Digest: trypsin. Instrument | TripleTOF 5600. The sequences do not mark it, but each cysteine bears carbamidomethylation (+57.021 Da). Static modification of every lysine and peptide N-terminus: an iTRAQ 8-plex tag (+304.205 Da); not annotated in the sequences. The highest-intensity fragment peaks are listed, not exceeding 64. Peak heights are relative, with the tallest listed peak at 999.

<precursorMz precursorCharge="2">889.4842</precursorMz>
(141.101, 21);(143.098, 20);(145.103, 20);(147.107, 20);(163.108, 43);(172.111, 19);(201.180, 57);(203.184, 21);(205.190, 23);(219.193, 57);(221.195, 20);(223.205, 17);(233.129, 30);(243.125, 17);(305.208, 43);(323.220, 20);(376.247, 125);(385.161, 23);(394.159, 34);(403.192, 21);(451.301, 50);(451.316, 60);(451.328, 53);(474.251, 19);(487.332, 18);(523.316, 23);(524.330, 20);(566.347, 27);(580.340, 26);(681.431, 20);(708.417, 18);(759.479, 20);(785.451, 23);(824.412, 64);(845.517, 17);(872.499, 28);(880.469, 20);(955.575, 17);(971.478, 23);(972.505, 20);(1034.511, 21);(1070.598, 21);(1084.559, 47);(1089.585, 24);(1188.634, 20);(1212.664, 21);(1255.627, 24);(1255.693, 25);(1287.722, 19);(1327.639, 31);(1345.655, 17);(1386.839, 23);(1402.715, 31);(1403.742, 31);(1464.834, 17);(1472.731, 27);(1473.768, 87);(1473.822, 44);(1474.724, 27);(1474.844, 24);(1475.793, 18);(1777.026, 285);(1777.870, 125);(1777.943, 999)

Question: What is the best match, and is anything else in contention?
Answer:
#1 AFGEDFLQDK [confident, 99%]

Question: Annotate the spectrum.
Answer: b1 at 376.247; y1 at 451.316; b2 at 523.316; y2 at 566.347; b3 at 580.340; b5 at 824.412; prec-H2O++ at 880.469; b6 at 971.478; b7 at 1084.559; y8 at 1255.627; b9 at 1327.639; y9 at 1402.715; prec at 1777.943